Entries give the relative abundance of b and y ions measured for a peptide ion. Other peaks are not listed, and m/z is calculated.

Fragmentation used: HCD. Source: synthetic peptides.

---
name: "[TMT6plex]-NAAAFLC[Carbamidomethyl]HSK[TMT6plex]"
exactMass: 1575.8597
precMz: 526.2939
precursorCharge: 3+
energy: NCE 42
mz: [300.687, 344.213, 376.276, 380.702, 415.250, 463.308, 486.287, 557.324, 600.367, 704.393, 760.397, 817.477, 873.481, 977.508]
intensity: [140, 100, 300, 40, 200, 799, 420, 999, 270, 559, 120, 130, 40, 30]
ion: ["y3 2+", "b1", "y1", "y4 2+", "b2", "y2", "b3", "b4", "y3", "b5", "y4", "b6", "y5", "b7"]

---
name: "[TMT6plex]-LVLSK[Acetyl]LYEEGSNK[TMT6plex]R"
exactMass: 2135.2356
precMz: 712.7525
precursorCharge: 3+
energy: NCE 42
mz: [175.119, 266.692, 323.714, 343.254, 367.230, 395.740, 442.323, 460.262, 463.318, 524.783, 532.377, 555.407, 606.315, 642.439, 662.857, 702.403, 733.452, 747.909, 790.473, 791.425, 812.544, 847.967, 897.502, 919.516, 925.628, 1048.558, 1088.692, 1211.622, 1217.734, 1324.706, 1346.777, 1494.811, 1581.843, 1694.927]
intensity: [350, 60, 30, 999, 40, 539, 889, 310, 40, 30, 20, 639, 170, 360, 120, 20, 50, 100, 280, 230, 569, 240, 160, 200, 300, 220, 80, 310, 70, 170, 30, 50, 90, 30]
ion: ["y1", "y2 2+", "y3 2+", "b1", "y4 2+", "y5 2+", "b2", "y6 2+", "b6 2+", "y7 2+", "y2", "b3", "y8 2+", "b4", "y9 2+", "b10 2+", "y4", "y10 2+", "y5", "y11 2+", "b5", "y12 2+", "y13 2+", "y6", "b6", "y7", "b7", "y8", "b8", "y9", "b9", "y10", "y11", "y12"]

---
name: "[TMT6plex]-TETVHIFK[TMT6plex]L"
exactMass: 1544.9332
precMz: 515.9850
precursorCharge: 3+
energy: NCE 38
mz: [132.102, 245.184, 331.218, 399.221, 443.789, 455.763, 460.260, 489.360, 529.298, 561.308, 636.428, 660.377, 749.512, 797.435, 886.571]
intensity: [30, 40, 20, 619, 90, 80, 130, 330, 20, 529, 869, 999, 310, 100, 40]
ion: ["y1", "y2 2+", "b1", "b5 2+", "y5 2+", "b6 2+", "b2", "y2", "b7 2+", "b3", "y3", "b4", "y4", "b5", "y5"]

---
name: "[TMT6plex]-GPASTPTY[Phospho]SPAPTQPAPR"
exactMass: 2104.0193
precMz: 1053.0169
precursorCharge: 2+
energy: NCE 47
mz: [175.119, 272.172, 287.192, 343.209, 384.244, 440.262, 455.282, 542.314, 568.320, 643.361, 669.368, 766.421, 837.458, 841.462, 934.510, 1021.543, 1171.523]
intensity: [390, 579, 999, 70, 190, 839, 789, 859, 150, 589, 70, 450, 60, 70, 310, 100, 50]
ion: ["y1", "y2", "b1", "y3", "b2", "y4", "b3", "b4", "y5", "b5", "y6", "y7", "y8", "b7", "y9", "y10", "b9"]

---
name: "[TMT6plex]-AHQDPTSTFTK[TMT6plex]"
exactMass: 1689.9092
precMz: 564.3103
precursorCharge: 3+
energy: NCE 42
mz: [219.637, 283.666, 301.207, 341.180, 376.276, 389.706, 438.266, 440.230, 477.323, 566.325, 624.392, 681.352, 725.440, 812.472, 913.519, 1010.572]
intensity: [90, 150, 260, 999, 380, 60, 549, 30, 529, 160, 260, 579, 130, 150, 50, 30]
ion: ["b2 2+", "b3 2+", "b1", "b4 2+", "y1", "b5 2+", "b2", "b6 2+", "y2", "b3", "y3", "b4", "y4", "y5", "y6", "y7"]

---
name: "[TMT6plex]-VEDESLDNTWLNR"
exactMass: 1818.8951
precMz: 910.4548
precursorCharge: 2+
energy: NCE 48
mz: [175.119, 289.162, 329.239, 402.246, 458.281, 573.308, 588.325, 689.373, 702.351, 789.383, 803.416, 902.467, 1017.494, 1131.537]
intensity: [759, 160, 519, 130, 350, 999, 140, 80, 440, 450, 310, 70, 420, 100]
ion: ["y1", "y2", "b1", "y3", "b2", "b3", "y4", "y5", "b4", "b5", "y6", "b6", "b7", "b8"]

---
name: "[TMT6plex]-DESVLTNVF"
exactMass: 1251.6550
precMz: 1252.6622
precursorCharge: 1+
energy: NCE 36
mz: [345.197, 474.240, 561.272, 660.340, 773.424, 874.472, 988.515, 1087.583]
intensity: [290, 380, 999, 879, 539, 220, 290, 60]
ion: ["b1", "b2", "b3", "b4", "b5", "b6", "b7", "b8"]

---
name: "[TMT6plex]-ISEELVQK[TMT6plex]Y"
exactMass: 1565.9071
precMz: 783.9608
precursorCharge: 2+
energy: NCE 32
mz: [343.254, 430.286, 539.339, 559.329, 667.398, 688.371, 693.424, 766.466, 801.456, 879.550, 900.524, 1008.593, 1028.583, 1137.635, 1224.667]
intensity: [699, 190, 500, 330, 749, 789, 999, 539, 889, 430, 759, 280, 400, 180, 959]
ion: ["b1", "b2", "y2", "b3", "y3", "b4", "b8 2+", "y4", "b5", "y5", "b6", "y6", "b7", "y7", "y8"]

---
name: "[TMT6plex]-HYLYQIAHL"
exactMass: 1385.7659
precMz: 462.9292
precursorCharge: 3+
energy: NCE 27
mz: [132.102, 184.118, 265.650, 269.161, 291.174, 322.192, 340.198, 367.229, 372.706, 403.724, 453.282, 467.753, 524.295, 530.292, 559.813, 581.341, 628.343, 643.377, 744.404, 806.440, 857.488, 934.498, 1118.620]
intensity: [40, 50, 380, 440, 20, 430, 280, 819, 90, 120, 300, 460, 120, 999, 60, 290, 20, 529, 500, 110, 60, 50, 20]
ion: ["y1", "b1 2+", "b2 2+", "y2", "y5 2+", "b3 2+", "y3", "b1", "y6 2+", "b4 2+", "y4", "b5 2+", "b6 2+", "b2", "b7 2+", "y5", "b8 2+", "b3", "y6", "b4", "y7", "b5", "b7"]